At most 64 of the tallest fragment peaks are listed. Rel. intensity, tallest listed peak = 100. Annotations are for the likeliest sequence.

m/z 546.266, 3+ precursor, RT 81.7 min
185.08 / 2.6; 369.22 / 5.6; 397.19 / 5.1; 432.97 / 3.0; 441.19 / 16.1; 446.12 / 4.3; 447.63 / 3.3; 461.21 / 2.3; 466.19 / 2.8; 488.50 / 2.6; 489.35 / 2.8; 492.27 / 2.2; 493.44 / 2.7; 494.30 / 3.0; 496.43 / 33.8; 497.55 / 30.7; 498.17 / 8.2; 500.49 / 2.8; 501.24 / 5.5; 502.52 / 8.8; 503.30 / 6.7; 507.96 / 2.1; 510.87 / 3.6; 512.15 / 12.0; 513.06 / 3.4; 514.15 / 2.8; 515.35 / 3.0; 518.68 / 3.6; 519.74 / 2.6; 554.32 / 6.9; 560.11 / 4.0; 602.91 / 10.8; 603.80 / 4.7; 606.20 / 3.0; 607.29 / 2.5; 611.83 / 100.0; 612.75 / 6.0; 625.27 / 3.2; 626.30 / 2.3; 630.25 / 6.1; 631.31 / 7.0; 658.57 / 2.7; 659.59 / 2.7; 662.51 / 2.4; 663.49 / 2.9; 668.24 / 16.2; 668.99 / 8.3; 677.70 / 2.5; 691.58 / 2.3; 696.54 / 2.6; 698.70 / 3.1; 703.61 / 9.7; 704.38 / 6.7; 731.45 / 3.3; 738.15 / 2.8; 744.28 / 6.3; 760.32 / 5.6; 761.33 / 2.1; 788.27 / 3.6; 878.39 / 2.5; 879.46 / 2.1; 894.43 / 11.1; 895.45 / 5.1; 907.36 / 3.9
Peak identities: y1 +R[+10.0083] 185.08 | y4 +NSD 501.24 | y5 +E 630.25 | y6 +N 744.28 | y7^2 +H 441.19 | y8^2 +L 498.17 | y9^2 +I 554.32 | y10^2 +D 611.83 | y11^2 +L 668.24 | y12^2 +A 703.61 | y10-18^2 602.91 | b5-18 512.15 | b5-18+i 513.06
Likeliest peptide: ETALDILHNENSDR[+10.0083]
ID confidence: confident, 99%
Modified residues: a heavy SILAC label on R14
Molecular formula: C60[13C]6H107N17[15N]4O27
Calculated mass: 1635.7728 Da
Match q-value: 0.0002
Protein match: Merlin (NF2, P35240)
Protein's organism: Homo sapiens
Order not fixed by the main ion series: E1-T2, N11-D13

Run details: The sample originates from Homo sapiens. Recorded for this sample: strain: RPE-1; material: cell lysate; extract: GFP nanotrap immunoprecipitation; silac channels: GFP (light), GFP-SNX3 (medium), GFP-SNX12 (heavy). The protease here was trypsin. Mass spectrometer: LTQ Orbitrap Velos. Fragmentation method: CID. Fragment masses are of low resolution, good to about 0.5 m/z.